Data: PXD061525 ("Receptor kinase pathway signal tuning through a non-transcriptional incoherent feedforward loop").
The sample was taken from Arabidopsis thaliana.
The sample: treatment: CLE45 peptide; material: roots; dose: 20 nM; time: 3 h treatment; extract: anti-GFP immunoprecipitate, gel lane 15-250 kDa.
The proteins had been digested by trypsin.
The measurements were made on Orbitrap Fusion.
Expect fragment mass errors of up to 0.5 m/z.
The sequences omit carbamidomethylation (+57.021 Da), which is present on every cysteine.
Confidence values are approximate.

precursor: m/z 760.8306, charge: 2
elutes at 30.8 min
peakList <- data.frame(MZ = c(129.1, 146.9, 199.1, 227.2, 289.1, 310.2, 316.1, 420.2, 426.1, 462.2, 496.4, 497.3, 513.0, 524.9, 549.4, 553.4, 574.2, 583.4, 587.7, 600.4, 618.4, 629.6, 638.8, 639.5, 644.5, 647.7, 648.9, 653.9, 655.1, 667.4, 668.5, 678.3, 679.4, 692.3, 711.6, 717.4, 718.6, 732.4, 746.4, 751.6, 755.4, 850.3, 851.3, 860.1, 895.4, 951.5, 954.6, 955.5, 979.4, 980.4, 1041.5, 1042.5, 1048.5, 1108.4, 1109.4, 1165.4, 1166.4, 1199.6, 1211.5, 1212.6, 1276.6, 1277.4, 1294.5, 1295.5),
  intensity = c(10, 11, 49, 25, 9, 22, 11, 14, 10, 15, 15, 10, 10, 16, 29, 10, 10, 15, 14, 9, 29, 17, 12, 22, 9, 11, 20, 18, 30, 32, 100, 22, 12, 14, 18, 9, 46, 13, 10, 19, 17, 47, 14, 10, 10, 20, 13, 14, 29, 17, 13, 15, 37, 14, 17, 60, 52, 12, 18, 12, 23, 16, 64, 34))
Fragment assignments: 199.1 is a2; 227.2 is b2; 289.1 is y2; 420.2 is y3; 549.4 is y4; 583.4 is y10²⁺; 678.3 is y5; 679.4 is y5 isotope; 850.3 is y7; 851.3 is y7 isotope; 979.4 is y8; 980.4 is y8 isotope; 1108.4 is y9; 1165.4 is y10; 1166.4 is y10 isotope; 1294.5 is y11; 1295.5 is y11 isotope
Best candidate: LIEGEEGDEEMNR
How sure: 0.99
Mods: none
Cleavages seen: 9 of 12
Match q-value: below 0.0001
Observed mass: 1519.647 Da
Residues whose order the peaks leave open: G7-D8, N12-R13